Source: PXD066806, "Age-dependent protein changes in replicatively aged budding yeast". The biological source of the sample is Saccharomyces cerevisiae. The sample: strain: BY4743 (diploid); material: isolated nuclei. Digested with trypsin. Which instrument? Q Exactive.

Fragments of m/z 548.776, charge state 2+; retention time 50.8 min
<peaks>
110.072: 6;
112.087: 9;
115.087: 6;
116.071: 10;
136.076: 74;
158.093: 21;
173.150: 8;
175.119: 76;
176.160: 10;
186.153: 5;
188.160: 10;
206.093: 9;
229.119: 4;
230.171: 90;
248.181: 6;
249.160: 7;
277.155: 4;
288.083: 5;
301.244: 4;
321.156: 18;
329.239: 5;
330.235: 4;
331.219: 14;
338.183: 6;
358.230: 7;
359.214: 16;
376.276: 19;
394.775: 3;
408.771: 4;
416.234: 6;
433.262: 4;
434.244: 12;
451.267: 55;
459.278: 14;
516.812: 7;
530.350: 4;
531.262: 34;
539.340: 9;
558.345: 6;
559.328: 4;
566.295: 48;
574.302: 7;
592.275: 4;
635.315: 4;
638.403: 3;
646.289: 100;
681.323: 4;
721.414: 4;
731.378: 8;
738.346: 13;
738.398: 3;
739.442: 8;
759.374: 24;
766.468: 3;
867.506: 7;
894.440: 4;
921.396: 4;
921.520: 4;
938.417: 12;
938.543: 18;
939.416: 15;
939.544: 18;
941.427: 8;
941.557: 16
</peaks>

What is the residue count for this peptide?
7 residues in total.

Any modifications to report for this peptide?
Yes. Modification(s): a TMT 6/10/11-plex tag on the N-terminus and deamidation on N3.

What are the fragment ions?
112.09 is immonium R-NH3; 136.08 is immonium Y; 158.09 is y1-NH3; 175.12 is y1; 229.12 is internal-DL; 230.17 is cleaved tag; 249.16 is internal-LY-CO; 277.16 is internal-LY; 288.08 is internal-GN(deam)D; 321.16 is y2-NH3; 331.22 is a1; 338.18 is y2; 359.21 is b1; 416.23 is b2; 434.24 is y3-NH3; 451.27 is y3; 531.26 is b3; 566.30 is y4; 646.29 is b4; 681.32 is y5; 731.38 is a5; 738.35 is y6; 759.37 is b5

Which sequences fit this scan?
{"(tmt)-EGN(deam)DLYR": "99%"}

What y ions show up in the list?
y1, y2, y3, y4, y5 and y6.

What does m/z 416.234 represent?
m/z 416.234, ion b2, the first 2 residues (EG), charge 1+.